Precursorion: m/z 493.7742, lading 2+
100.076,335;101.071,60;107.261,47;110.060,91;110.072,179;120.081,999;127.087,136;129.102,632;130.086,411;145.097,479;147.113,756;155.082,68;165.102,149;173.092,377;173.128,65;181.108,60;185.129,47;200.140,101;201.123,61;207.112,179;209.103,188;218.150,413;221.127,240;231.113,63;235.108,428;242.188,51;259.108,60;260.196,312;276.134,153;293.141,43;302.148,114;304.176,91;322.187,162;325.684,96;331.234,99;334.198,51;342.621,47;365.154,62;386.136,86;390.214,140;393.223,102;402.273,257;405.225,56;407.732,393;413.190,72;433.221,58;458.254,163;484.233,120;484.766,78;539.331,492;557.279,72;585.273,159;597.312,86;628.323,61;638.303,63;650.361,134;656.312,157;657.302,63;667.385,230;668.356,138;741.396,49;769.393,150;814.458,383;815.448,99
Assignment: ATFQHAIAK
Certainty: 99%
Lower-ranked matches: -
Modifications: none | Mass error: -0.7 ppm | Bonds covered: 8 of 8
Assigned peaks:
mz,ion
101.07,Imm-Q
110.07,Imm-H
120.08,Imm-F
129.10,y1-H2O
130.09,y1-NH3
145.10,a2
147.11,y1
155.08,b2-H2O
173.09,b2
181.11,int(HA-CO)
185.13,int(AI)
200.14,y2-H2O
201.12,y2-NH3
209.10,int(HA)
218.15,y2
276.13,int(FQ)
293.14,b5++
302.15,b3-H2O
322.19,int(HAI)
325.68,y6-NH3++
331.23,y3
334.20,y6++
393.22,int(HAIA)
402.27,y4
407.73,y7++
413.19,int(FQH)
458.25,y8++
484.23,int(FQHA)
484.77,precursor-H2O++
539.33,y5
557.28,a5
585.27,b5
628.32,a6
638.30,b6-H2O
650.36,y6-NH3
656.31,b6
667.39,y6
769.39,b7
814.46,y7

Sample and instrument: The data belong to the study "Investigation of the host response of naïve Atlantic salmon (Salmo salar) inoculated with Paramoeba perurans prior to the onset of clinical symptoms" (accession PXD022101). Sample: Salmo salar. Sample details: material: blood serum. For digestion, trypsin was used. MS instrument: Q Exactive | fragmentation: HCD.